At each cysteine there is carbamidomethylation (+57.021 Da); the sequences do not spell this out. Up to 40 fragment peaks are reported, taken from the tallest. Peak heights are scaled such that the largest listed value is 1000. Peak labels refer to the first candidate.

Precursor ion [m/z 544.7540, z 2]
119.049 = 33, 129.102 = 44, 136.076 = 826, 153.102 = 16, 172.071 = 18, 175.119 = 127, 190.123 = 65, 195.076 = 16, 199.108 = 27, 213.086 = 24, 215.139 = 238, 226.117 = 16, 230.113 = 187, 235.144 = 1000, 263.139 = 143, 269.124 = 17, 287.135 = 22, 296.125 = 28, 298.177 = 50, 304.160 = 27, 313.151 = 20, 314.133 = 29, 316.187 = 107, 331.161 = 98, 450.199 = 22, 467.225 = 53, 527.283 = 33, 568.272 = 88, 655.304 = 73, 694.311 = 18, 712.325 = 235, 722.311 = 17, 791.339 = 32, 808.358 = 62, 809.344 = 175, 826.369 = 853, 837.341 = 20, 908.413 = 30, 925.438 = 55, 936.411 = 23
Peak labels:
* 136.076 = imm. Y
* 172.071 = NG internal
* 175.119 = y1
* 235.144 = a2
* 263.139 = b2
* 287.135 = y2-NH3
* 304.160 = y2
* 450.199 = y3-NH3
* 467.225 = y3
* 568.272 = y4
* 655.304 = y5
* 694.311 = y6-H2O
* 712.325 = y6
* 808.358 = y7-H2O
* 809.344 = y7-NH3
* 826.369 = y7
* 908.413 = y8-NH3
* 925.438 = y8
Putative peptide: YVNGSTYQ(deam)R (99%)
Formula: C47H69N13O17; Precursor error: +0.0 ppm; Bonds covered: 8 of 8; Protein: Pre-mRNA-processing-splicing factor 8 (PRPF8, Q6P2Q9); Position in protein: 219-227; Species: Homo sapiens; Residues whose order the peaks leave open: none

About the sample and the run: Species sampled: Homo sapiens. Proteolysis was carried out with trypsin. Which fragmentation method? HCD.